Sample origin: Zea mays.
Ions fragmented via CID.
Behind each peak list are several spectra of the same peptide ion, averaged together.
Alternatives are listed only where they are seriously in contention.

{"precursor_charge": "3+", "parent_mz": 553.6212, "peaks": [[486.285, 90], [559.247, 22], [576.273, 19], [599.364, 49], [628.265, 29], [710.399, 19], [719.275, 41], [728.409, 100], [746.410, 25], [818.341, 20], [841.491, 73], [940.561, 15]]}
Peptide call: VVEC[Carbamidomethyl]AC[Carbamidomethyl]VIELPELK [0.90]
Mods: carbamidomethylation on C4 and carbamidomethylation on C6
Calculated mass: 1657.8419 Da
Share of listed intensity explained: 85%
Cleavages seen: 6 of 13
Peaks accounted for: 486.285 y_4, 599.364 y_5, 728.409 y_6, 841.491 y_7, 940.561 y_8, 559.247 b_5, 719.275 b_6, 818.341 b_7, 710.399 y_6-H2O